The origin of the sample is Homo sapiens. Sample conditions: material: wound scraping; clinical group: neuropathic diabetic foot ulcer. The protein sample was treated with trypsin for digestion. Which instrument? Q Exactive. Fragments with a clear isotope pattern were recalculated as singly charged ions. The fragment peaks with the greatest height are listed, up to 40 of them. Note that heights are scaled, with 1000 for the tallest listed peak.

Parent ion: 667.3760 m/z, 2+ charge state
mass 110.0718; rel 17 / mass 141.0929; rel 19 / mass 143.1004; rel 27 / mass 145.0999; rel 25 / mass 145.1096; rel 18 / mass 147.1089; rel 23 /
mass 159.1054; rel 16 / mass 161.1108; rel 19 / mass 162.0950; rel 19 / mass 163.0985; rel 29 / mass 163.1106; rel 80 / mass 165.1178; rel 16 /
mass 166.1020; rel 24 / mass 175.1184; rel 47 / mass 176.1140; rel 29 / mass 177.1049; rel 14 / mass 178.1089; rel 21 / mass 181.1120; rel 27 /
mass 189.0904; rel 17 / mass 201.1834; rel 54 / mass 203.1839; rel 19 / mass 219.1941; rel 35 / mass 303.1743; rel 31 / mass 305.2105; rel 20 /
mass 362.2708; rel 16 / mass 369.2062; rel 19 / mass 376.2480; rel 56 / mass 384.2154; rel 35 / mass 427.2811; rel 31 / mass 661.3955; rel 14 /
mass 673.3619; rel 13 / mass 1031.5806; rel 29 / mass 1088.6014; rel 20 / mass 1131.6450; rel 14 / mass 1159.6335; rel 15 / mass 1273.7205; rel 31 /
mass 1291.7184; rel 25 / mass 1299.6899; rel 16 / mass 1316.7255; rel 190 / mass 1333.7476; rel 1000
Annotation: 175.1184 (y1 +R); 303.1743 (y3 +GA); 673.3619 (y6 +LQE); 661.3955 (b3 +(itraq8)-RAE); 1031.5806 (b6 +LQE); 1088.6014 (b7 +G); 1159.6335 (b8 +A); 1131.6450 (a8); 1333.7476 (precursor); 305.2105 (tag ion)
Likeliest peptide: (itraq8)-RAELQEGAR
Confidence: possible, 45%